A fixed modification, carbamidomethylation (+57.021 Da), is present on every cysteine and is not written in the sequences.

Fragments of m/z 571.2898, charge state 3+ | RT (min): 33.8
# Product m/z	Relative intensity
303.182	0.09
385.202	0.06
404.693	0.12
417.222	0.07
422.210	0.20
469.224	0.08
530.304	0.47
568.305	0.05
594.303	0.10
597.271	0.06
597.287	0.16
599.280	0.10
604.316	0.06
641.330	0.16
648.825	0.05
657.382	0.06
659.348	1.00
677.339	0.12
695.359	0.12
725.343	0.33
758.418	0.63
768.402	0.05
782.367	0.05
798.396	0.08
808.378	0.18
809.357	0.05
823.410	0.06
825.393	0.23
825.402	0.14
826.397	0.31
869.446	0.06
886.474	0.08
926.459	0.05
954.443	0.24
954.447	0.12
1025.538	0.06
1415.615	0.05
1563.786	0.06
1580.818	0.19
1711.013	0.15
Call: MPRPDQTQVELNAGR
Conf.: high, 99%
Modifications: none
Molecular formula: C70H118N24O24S
Calculated monoisotopic mass: 1710.8472 Da
Mass error: +0.2 ppm
Share of listed intensity explained: 69%
Bond coverage: 10 of 14
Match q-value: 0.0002
Observed mass: 1710.848 Da
Order not shown by the fragments: P2-R3, P4-D5, A13-R15
Annotation: 659.348 = y6, 758.418 = y7, 530.304 = y5, 725.343 = b6, 826.397 = b7, 1580.818 = y14, 808.378 = b7-H2O, 597.287 = b5, 641.330 = y6-H2O, 954.447 = b8, 404.693 = b7-H2O(2+), 594.303 = PRPDQ internal, 303.182 = y3, 886.474 = y8, 798.396 = a7, 417.222 = y4, 1563.786 = y14-NH3, 385.202 = b3, 869.446 = y8-NH3, 809.357 = b7-NH3, 926.459 = a8

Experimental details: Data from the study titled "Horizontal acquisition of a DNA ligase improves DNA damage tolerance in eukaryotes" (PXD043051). Source species: Adineta vaga. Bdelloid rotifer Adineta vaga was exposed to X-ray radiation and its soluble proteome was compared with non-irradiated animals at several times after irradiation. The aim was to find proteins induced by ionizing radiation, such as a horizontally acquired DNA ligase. Sample conditions: material: whole animal soluble protein extract. Digestion protease: trypsin. Instrument of acquisition: timsTOF Pro.